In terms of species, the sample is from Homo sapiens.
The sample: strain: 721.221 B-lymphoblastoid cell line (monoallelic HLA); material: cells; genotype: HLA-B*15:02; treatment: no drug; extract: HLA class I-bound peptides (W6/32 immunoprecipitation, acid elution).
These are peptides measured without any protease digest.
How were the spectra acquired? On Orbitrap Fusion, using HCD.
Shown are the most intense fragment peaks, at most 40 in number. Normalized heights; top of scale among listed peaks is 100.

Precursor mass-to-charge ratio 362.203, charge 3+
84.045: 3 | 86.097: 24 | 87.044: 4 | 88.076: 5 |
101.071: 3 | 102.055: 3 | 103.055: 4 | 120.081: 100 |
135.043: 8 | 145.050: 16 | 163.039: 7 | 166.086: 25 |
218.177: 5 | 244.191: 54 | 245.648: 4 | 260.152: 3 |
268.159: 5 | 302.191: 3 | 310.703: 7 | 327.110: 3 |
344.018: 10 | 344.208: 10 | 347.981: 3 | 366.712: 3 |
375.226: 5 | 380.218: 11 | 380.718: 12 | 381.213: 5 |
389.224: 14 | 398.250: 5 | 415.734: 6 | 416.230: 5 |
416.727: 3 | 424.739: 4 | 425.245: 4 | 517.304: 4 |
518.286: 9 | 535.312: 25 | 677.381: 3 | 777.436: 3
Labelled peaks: 120.08 F immonium, 166.09 y1, 535.31 b4, 86.10 L/I immonium, 389.22 b6++, 380.22 b6-H2O++, 518.29 b4-NH3, 415.73 b7-H2O++, 416.23 b7-NH3++, 268.16 b4++, 398.25 b3, 517.30 b4-H2O, 425.25 b7++ iso1, 424.74 b7++, 102.06 E immonium, 101.07 a1, 84.05 E-H2O immonium, 777.44 b6
Peptide: QLRHIEAAF (secure)
Modifications: none
Molecular formula: C49H77N15O13
Theoretical neutral mass: 1083.5825 Da
Intensity explained: 59%
Organism: Homo sapiens
Precursor neutral mass: 1083.587 Da